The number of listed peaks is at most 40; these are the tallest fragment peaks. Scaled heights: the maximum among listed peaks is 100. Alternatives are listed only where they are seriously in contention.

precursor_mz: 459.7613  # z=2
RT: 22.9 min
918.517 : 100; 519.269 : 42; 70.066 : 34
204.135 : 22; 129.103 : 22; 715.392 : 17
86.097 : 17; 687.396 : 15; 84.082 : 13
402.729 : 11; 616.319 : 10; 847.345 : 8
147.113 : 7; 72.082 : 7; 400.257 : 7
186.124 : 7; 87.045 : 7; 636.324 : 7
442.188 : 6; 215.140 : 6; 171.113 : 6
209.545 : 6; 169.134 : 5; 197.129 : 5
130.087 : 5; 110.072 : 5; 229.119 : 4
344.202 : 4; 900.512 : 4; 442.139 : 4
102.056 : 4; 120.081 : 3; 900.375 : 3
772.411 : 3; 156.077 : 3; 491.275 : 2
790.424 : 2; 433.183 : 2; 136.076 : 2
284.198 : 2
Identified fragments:
147.113: y1
204.135: y2
400.257: y4
519.269: b4
616.319: b5
715.392: b6
772.411: b7
129.103: y1-H2O
130.087: y1-NH3
186.124: y2-H2O
491.275: a4
687.396: a6
918.517: parent
70.066: immonium P
72.082: immonium V
84.082: immonium K-NH3
120.081: immonium F
Match: SRFQPVGK
Assignment confidence: 0.99
Runners-up: n/a
Modifications: none
Calculated monoisotopic mass: 917.5083 Da
Intensity explained: 72%
Backbone bonds with an ion: 4 of 7
From protein: Kinesin-like protein KIF21B (KIF21B, O75037)
Residues: 1441-1448
Protein's organism: Homo sapiens
Precursor neutral mass: 917.508 Da
Residues whose order the peaks leave open: S1-Q4

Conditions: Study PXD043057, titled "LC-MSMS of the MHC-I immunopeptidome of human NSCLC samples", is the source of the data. organism=Homo sapiens. Frozen tumor tissue homogenized in CHAPS lysis buffer; MHC I complexes immunoprecipitated with W6/32 antibody beads, acid-eluted, peptides desalted on C18 stage tips; label-free nanoLC-MS/MS (C18, positive mode) on Q Exactive HF or Orbitrap Exploris 480. Note that the peptides were measured with no protease digestion.